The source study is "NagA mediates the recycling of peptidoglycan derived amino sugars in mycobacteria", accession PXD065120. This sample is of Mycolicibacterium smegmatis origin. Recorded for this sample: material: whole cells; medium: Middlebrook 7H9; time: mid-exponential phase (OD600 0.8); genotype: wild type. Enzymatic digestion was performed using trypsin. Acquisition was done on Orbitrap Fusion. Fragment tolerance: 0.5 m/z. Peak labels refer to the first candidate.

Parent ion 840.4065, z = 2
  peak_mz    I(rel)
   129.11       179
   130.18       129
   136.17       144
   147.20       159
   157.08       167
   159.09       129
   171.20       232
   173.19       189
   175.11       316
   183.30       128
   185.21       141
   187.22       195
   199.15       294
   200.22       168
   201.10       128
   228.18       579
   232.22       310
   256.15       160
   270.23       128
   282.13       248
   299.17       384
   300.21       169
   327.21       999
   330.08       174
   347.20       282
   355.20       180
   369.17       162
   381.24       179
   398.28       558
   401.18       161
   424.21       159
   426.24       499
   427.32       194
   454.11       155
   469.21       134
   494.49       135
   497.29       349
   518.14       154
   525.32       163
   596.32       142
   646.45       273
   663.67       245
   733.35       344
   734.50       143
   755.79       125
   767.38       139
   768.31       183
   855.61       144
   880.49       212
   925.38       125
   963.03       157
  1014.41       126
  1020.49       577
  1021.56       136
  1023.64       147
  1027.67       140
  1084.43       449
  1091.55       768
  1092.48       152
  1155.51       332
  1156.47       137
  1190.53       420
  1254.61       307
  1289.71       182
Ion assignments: {"y1": 175.11, "y2": 232.22, "y3": 347.20, "y6": 646.45, "y7": 733.35, "y8": 880.49, "y10": 1084.43, "y11": 1155.51, "y12": 1254.61, "b2": 129.11, "b3": 228.18, "b4": 327.21, "b5": 426.24, "b6": 525.32, "b7": 596.32, "y1-H2O": 157.08, "a5": 398.28, "b5 iso1": 427.32, "y7 iso1": 734.50, "y11 iso1": 1156.47}
Hits: {"AGVVVVAGM(ox)FSPSDDGR": "confident"}
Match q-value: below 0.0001; Precursor neutral mass: 1678.798 Da; Stretches of unproven order: A1-G2, G8-M9, P12-D14